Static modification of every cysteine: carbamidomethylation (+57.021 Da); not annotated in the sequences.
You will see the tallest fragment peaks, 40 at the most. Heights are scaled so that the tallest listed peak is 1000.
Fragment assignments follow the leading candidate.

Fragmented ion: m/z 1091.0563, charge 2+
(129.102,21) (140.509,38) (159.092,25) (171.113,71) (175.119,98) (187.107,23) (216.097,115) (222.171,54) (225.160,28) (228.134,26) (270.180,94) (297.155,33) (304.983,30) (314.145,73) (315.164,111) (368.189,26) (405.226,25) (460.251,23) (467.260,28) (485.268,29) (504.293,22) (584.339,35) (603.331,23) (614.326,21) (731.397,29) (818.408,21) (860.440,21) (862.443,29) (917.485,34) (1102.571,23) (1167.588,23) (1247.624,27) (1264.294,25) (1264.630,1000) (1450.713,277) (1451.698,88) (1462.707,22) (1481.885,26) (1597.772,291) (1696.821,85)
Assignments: 175.12 (y1+ +R), 405.23 (y3+ +MV), 504.29 (y4+ +V), 862.44 (y7+ +TQE), 1167.59 (y10+ +GTF), 1264.63 (y11+ +P), 1450.71 (y12+ +W), 1597.77 (y13+ +F), 171.11 (b2+ +GL), 270.18 (b3+ +V), 485.27 (b5+ +SQ), 584.34 (b6+ +V), 917.49 (b8+ +FW), 467.26 (b5-H2O+), 187.11 (VS internal), 216.10 (SQ internal), 228.13 (QV internal), 297.16 (VSQ-H2O internal), 315.16 (VSQ internal), 159.09 (imm(W))
Plausible peptides:
* GLVSQVFWPGTFTQEVMVR (confident, 99%)
Modified residues: none | Calculated monoisotopic mass: 2180.1088 Da | Share of listed intensity explained: 77% | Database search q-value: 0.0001 | Protein's organism: Mus musculus | Measured neutral mass: 2180.098 Da

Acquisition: The analysed material came from Mus musculus. Conditions of this sample: material: male germ cells; fraction: fraction 5. Protein digestion was performed with trypsin. Note that the data were acquired on Q Exactive HF with HCD fragmentation.